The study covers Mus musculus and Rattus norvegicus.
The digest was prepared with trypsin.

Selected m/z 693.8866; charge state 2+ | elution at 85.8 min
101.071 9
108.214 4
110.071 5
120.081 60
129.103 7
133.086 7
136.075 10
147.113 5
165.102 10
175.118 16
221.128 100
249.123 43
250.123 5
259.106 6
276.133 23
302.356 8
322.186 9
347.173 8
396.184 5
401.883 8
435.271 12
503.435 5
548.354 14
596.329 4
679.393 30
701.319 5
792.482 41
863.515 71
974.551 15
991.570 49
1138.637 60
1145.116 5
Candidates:
1. TFFQALMLLFR, 0.99
PTMs: none
Chemical formula: C68H103N15O14S
Monoisotopic mass: 1385.7530 Da
Error: +4.1 ppm
Backbone bonds with an ion: 9 of 10
Measured neutral mass: 1385.759 Da
Explained peaks: 101.071 (Imm-Q), 120.081 (Imm-F), 175.118 (y1), 221.128 (a2), 249.123 (b2), 250.123 (b2 iso1), 276.133 (internal FQ), 322.186 (y2), 347.173 (internal FQA), 435.271 (y3), 548.354 (y4), 679.393 (y5), 792.482 (y6), 863.515 (y7), 974.551 (y8-17), 991.570 (y8), 1138.637 (y9)